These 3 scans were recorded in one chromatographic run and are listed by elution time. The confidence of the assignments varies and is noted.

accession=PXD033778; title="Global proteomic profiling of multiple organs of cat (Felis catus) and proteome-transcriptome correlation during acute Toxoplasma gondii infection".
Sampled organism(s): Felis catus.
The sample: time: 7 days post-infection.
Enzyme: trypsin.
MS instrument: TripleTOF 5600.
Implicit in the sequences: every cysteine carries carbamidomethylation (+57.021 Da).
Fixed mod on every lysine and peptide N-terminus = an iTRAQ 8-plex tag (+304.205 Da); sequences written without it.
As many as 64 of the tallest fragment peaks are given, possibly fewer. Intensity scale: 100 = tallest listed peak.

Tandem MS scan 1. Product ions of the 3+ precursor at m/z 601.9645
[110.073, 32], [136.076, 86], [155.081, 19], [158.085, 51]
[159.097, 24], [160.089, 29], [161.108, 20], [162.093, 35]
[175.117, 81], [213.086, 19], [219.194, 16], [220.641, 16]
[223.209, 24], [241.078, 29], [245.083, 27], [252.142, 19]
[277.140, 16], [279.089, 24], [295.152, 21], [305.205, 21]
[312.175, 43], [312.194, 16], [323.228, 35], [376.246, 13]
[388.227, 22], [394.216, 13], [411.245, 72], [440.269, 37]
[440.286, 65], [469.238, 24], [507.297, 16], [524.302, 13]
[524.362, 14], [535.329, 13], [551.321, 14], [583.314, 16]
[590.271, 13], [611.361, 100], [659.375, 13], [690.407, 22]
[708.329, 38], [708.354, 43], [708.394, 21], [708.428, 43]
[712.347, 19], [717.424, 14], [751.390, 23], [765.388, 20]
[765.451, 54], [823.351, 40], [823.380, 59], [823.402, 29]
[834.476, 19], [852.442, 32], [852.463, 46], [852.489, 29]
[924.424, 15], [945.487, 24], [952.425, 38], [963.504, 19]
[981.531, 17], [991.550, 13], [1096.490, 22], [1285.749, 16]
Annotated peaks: no ion series assigned
Candidate sequences: no reliable match
Precursor neutral mass: 1802.872 Da

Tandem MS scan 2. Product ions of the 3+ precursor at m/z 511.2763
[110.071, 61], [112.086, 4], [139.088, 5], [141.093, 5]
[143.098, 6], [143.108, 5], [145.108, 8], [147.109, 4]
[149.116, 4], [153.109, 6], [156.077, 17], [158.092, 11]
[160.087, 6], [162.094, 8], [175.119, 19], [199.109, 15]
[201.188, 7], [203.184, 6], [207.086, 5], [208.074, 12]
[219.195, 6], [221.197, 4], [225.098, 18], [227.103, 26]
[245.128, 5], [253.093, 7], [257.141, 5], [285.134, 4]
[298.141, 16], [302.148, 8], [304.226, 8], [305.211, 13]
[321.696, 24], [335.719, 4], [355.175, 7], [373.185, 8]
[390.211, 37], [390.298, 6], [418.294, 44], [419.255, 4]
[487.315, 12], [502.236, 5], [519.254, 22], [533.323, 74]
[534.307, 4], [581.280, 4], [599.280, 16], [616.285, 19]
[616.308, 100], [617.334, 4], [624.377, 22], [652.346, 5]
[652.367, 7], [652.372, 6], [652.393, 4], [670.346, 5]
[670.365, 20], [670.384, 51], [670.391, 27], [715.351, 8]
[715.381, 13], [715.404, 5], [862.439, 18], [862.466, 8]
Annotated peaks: no ion series assigned
Candidate sequences: unidentified
Precursor neutral mass: 1530.807 Da

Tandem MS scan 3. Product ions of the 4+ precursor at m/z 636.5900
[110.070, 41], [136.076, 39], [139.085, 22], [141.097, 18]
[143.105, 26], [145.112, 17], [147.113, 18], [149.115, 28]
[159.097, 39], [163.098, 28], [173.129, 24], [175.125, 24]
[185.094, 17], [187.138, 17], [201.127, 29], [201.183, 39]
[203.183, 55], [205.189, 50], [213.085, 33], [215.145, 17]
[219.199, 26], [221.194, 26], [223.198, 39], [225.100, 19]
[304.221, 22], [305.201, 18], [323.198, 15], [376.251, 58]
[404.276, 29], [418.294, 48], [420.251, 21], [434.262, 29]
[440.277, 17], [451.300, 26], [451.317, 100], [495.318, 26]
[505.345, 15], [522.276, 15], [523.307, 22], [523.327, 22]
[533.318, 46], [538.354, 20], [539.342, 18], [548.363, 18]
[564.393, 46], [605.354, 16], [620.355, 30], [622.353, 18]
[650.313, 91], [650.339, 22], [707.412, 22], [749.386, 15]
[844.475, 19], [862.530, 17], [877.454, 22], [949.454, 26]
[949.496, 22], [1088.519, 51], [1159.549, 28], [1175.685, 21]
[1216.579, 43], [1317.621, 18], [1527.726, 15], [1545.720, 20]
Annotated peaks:
- 451.317: y1 +K
- 564.393: y2 +L
- 418.294: b1 +I
- 620.355: b3 +SD
- 1088.519: b7
- 1159.549: b8 +A
- 1216.579: b9 +G
- 1317.621: b10 +T
- 1545.720: b12 +LD
- 605.354: y8-NH3++
- 650.313: b10-H2O++
- 1527.726: b12-H2O
- 110.070: immonium H
Candidate sequences:
- ISDSHEDAGTLDFSSLLK, probability 90%
Modifications: only the fixed ones; Molecular formula: C97[13C]14H179N27[15N]2O38; Precursor error: -2.6 ppm; Bond coverage: 9 of 17; Precursor neutral mass: 2542.331 Da